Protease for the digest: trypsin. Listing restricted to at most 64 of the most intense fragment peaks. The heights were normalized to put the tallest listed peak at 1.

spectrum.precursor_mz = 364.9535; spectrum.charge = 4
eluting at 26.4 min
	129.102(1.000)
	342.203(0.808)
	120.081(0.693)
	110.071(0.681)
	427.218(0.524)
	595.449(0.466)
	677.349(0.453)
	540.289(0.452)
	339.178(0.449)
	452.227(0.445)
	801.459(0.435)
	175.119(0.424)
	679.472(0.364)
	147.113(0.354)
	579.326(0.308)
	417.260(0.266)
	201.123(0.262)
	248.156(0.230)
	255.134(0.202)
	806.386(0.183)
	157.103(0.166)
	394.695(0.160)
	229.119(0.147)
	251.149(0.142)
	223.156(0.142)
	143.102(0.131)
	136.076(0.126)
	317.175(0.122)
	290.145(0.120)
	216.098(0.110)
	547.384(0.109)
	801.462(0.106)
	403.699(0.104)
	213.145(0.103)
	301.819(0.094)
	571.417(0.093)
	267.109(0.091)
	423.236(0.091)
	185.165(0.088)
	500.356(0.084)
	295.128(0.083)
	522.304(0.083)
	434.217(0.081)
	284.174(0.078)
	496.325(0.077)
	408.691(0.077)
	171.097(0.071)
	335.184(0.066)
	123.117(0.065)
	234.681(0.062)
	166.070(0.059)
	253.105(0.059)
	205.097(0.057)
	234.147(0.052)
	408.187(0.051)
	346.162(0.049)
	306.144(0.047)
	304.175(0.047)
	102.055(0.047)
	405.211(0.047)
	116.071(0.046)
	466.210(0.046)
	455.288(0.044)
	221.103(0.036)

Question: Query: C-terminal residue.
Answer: R (arginine).

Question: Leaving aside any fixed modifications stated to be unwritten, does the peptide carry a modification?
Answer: Negative.

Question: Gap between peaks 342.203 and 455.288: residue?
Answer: Gap: 113.085 | Match: leucine or isoleucine (L/I) | Residue mass: 113.084

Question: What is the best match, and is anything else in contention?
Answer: ILDLVPEHIHDR
Confidence in the match: 99%
Runners-up: none

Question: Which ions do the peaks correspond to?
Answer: {"102.055": "imm. E", "110.071": "imm. H", "175.119": "y1", "290.145": "y2", "301.819": "y7³⁺", "339.178": "y5²⁺", "342.203": "b3", "394.695": "y6-H2O²⁺", "403.699": "y6²⁺", "452.227": "y7²⁺", "455.288": "b4", "540.289": "y4", "677.349": "y5", "806.386": "y6"}

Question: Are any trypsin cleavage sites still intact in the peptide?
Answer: None were missed.

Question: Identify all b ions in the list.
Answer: b3 and b4.